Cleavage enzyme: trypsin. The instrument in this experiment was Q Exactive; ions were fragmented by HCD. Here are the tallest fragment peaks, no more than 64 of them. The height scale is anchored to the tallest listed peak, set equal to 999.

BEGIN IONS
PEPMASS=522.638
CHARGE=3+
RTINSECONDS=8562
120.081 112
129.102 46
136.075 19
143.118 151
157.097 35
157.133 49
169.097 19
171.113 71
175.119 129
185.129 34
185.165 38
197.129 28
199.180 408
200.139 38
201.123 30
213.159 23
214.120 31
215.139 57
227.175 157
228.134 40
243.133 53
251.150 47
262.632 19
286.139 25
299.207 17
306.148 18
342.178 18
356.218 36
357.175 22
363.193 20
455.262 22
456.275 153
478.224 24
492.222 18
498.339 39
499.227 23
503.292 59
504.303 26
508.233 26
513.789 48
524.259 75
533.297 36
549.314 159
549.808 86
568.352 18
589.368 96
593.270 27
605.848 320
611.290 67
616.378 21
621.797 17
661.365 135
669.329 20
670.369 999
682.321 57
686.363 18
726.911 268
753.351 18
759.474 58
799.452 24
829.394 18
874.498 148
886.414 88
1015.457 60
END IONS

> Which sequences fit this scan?
1) LLELADQERPLLR [99%]

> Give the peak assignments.
157.133 [internal LA-CO], 175.119 [y1], 185.129 [internal LA], 199.180 [a2], 215.139 [internal LE-CO], 227.175 [b2], 243.133 [internal LE], 356.218 [b3], 456.275 [y7++], 498.339 [y4], 513.789 [y8++], 605.848 [y10++], 661.365 [y11-H2O++], 670.369 [y11++], 726.911 [y12++]
Likely also present: VGGLNLEGFASPHDR [z=3] - 157.097 [b2], 214.120 [b3], 524.259 [y4], 611.290 [y5], 682.321 [y6], 829.394 [y7], 886.414 [y8], 1015.457 [y9]